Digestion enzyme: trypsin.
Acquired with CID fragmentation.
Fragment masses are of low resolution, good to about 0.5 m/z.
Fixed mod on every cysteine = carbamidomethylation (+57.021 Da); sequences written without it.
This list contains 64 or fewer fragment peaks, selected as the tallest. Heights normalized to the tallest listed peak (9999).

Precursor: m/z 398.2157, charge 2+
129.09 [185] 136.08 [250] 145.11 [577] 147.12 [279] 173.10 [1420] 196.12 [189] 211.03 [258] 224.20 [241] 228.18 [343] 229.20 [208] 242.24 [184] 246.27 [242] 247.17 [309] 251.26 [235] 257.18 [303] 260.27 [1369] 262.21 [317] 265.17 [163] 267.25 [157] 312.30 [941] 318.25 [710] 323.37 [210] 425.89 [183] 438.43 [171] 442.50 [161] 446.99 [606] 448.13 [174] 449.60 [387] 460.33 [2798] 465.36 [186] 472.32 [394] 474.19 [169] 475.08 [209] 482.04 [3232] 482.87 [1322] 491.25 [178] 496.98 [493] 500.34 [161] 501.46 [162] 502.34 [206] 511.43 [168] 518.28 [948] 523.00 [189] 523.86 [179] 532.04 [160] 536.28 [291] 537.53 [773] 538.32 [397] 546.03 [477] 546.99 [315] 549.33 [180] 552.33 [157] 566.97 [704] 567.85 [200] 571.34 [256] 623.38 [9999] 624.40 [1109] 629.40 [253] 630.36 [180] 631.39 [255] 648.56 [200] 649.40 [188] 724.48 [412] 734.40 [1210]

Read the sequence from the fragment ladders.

The precursor ion (m/z 398.2157, charge 2+) has a neutral mass of 794.417 Da.

Here is the y series, read from the C-terminus and starting from water plus a proton (19.018):
y1 147.12: +128.10 = K/Q
y2 260.27: +113.15 = L/I
y4 460.33: +200.06 = a gap (could be A + E, or L/I + S, or T + V, in either order)
y5 623.38: +163.05 = Y
y6 724.48: +101.10 = T
Final y -> MH+: 70.94 = A

We read the b series from the N-terminus, starting from a proton (1.007):
b2 173.10: +172.09 = a gap (could be A + T, or D + G, in either order)
b(n) 536.28: +363.18 = a gap (residues unknown)
From: last b ion; to: whole peptide (MH+ - H2O); difference: 241.13 = a gap (could be K/Q + L/I, in either order)

These singly charged ions give only part of the sequence: ATY{200.06}L(K/Q). Any L could be I.

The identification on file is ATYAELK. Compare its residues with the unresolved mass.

200.06 = AE (calculated 200.080)
Total: 794.417 Da calculated, 794.417 Da from the precursor.

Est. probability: 0.99
Annotated peaks: {"623.38": "y5", "460.33": "y4", "173.10": "b2", "260.27": "y2", "624.40": "y5 M+1", "518.28": "b5-H2O", "312.30": "y5^2", "318.25": "b3-H2O", "145.11": "a2", "724.48": "y6", "536.28": "b5", "147.12": "y1", "631.39": "b6-H2O", "136.08": "imm. Y"}